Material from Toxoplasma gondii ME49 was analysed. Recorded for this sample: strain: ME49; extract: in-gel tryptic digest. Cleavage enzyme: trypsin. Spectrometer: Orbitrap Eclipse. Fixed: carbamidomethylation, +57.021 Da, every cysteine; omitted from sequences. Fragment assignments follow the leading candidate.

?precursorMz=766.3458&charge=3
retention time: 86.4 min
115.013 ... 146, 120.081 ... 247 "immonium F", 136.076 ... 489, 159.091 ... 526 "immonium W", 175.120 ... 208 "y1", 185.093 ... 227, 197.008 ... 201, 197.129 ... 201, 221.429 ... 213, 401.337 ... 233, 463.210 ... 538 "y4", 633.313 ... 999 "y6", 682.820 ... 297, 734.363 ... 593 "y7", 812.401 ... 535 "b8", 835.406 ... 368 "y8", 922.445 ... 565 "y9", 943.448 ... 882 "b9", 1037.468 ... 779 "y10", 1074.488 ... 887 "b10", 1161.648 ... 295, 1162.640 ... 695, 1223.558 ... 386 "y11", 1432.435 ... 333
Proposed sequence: GAIGHFTQMMWDSTTGLGCAR, 99%
Elemental formula: C97H149N29O30S3; Calculated mass: 2296.0187 Da; Precursor mass error: -1.4 ppm; Matched intensity: 69%; Cleavages seen: 10 of 20; From protein: SCP family extracellular subfamily protein (TGME49_239890, A0A125YJB6); Location: 159-179; Neutral mass: 2296.016 Da; Order not shown by the fragments: G1-Q8, G16-L17, G18-A20